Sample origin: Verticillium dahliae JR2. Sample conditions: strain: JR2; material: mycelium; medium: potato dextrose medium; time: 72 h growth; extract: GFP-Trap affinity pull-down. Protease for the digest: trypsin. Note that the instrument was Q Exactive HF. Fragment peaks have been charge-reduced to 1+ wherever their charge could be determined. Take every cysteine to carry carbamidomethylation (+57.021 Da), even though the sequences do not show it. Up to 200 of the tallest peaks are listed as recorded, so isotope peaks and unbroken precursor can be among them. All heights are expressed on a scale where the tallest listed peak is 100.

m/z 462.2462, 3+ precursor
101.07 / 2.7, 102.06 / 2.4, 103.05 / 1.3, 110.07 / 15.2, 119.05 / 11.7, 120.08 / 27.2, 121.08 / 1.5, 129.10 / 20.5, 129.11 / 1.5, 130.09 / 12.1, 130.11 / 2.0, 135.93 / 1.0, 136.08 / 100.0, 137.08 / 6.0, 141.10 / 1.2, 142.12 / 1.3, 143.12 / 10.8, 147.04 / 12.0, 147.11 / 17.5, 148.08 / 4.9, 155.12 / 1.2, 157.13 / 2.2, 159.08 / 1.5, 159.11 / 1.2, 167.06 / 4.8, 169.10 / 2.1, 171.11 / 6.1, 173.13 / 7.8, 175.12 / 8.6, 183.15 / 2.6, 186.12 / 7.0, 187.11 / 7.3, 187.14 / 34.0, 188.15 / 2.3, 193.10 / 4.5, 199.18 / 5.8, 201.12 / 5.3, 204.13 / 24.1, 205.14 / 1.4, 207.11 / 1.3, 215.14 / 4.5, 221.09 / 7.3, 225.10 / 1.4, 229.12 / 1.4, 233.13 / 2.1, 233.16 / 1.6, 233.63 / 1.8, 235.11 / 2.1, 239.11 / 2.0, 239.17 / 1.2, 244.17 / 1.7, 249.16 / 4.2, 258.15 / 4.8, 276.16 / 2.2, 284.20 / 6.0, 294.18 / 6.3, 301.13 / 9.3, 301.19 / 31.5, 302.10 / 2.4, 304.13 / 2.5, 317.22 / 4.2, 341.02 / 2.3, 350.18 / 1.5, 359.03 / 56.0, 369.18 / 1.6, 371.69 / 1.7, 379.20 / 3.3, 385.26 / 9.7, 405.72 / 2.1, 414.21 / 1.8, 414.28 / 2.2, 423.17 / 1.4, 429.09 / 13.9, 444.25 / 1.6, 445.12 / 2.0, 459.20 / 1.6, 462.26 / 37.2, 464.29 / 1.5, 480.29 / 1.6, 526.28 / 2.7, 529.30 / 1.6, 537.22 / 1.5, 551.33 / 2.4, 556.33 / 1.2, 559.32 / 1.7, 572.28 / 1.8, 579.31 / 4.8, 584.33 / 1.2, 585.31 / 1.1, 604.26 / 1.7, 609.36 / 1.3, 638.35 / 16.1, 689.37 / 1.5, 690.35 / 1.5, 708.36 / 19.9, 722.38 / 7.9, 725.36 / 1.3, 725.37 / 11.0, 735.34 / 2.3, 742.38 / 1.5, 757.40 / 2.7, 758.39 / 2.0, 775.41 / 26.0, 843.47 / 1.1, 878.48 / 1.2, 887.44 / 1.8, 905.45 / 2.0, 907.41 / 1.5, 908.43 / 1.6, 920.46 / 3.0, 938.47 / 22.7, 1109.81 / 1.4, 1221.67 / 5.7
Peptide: YGLIYHSSFIGK [0.99]
PTMs: none; Precursor error: -1.4 ppm; Matched intensity: 49%; Bonds covered: 11 of 11; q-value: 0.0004; Precursor neutral mass: 1383.717 Da; Order taken from the database: none
Peaks accounted for: imm(H) = 110.07; imm(F) = 120.08; imm(F) iso1 = 121.08; y1-H2O = 129.10; y1-NH3 = 130.09; y1-H2O iso1 = 130.11; imm(Y) = 136.08; imm(Y) iso1 = 137.08; internal GL-CO = 143.12; y1 = 147.11; y3²⁺ = 159.11; internal GL = 171.11; y2-H2O = 186.12; y2-NH3 = 187.11; a2 = 193.10; y2 = 204.13; y2 iso1 = 205.14; internal SF-CO = 207.11; b2 = 221.09; internal HS = 225.10; internal SF = 235.11; internal GLI = 284.20; internal YH = 301.13; y3 = 317.22; y7-H2O²⁺ = 379.20; internal IYH = 414.21; internal HSSF = 459.20; y4 = 464.29; y9²⁺ = 526.28; y5 = 551.33; y6 = 638.35; y7-H2O = 757.40; y7-NH3 = 758.39; y7 = 775.41; y8-H2O = 920.46; y8 = 938.47; y11 = 1221.67